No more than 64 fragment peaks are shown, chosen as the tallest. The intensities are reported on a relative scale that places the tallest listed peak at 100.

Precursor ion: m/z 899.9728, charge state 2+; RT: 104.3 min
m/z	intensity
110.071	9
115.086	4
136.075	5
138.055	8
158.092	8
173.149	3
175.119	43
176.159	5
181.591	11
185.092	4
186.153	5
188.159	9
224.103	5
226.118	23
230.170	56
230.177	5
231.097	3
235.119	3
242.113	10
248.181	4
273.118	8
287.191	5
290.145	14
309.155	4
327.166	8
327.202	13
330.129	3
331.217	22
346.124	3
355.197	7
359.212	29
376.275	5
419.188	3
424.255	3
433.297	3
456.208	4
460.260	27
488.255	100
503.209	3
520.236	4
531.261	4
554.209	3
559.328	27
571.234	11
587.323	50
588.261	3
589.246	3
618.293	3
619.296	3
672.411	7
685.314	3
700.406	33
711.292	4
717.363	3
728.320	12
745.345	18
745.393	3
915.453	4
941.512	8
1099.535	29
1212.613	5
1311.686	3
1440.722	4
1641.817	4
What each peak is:
  488.255 b2
  230.170 whole tag
  587.323 b3
  175.119 y1
  700.406 b4
  1099.535 y10
  359.212 b1
  460.260 a2
  559.328 a3
  226.118 internal PQ
  331.217 a1
  745.345 y6
  290.145 y2
  728.320 y6-NH3
  571.234 internal PQTED
  242.113 internal PSG
  158.092 y1-NH3
  941.512 b7
  327.166 internal PQT
  273.118 y2-NH3
  355.197 internal IPSG
  672.411 a4
  224.103 internal PSG-H2O
  1212.613 y11
  309.155 internal PQT-H2O
  1440.722 y13
  456.208 internal PQTE
  520.236 y4
  915.453 y8
  185.092 internal PS
  503.209 y4-NH3
  231.097 internal TE
  1311.686 y12
  346.124 internal TED
  419.188 y3
First choice: [+229.1629]-EEVIPSGIPQTEDR (0.99)
Chemical formula: C74[13C]4H128N19[15N]O28
Calculated mass: 1797.9311 Da
Precursor mass error: -0.1 ppm
Share of listed intensity explained: 81%
Backbone bonds with an ion: 11 of 13
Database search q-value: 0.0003

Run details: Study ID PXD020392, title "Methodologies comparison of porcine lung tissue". Organism: Sus scrofa domesticus. Conditions of this sample: material: lung tissue; tmt mix: control and hydrogen sulfide inhalation lung samples; fraction: fraction 4. Protein cleavage by trypsin. The peptide ions were fragmented by HCD; the mass spectrometer was Orbitrap Fusion Lumos.